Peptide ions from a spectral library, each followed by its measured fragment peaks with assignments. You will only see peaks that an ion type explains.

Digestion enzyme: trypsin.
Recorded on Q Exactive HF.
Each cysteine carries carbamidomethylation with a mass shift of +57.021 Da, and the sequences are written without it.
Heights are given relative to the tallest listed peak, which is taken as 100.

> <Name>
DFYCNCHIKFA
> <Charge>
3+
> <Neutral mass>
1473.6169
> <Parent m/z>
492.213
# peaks
picco 110.071 int. 5 <immonium H>; picco 120.081 int. 100 <immonium F>; picco 133.043 int. 5 <immonium C(cam)>; picco 136.075 int. 49 <immonium Y>; picco 223.156 int. 2 <internal-HI-CO>; picco 235.107 int. 62 <a2>; picco 237.123 int. 10 <y2>; picco 242.186 int. 2 <internal-IK>
picco 245.092 int. 2 <b2-H2O>; picco 251.150 int. 3 <internal-HI>; picco 263.102 int. 3 <b2>; picco 275.081 int. 3 <internal-CN>; picco 298.098 int. 2 <internal-CH>; picco 324.100 int. 4 <internal-YC>; picco 365.218 int. 6 <y3>; picco 411.183 int. 2 <internal-CHI>
picco 412.140 int. 3 <internal-NCH>; picco 435.110 int. 1 <internal-CNC>; picco 525.225 int. 4 <internal-NCHI>; picco 572.167 int. 3 <internal-CNCH>; picco 615.362 int. 1 <y5>; picco 889.437 int. 2 <y7>
Confidence in the match: confident, 99%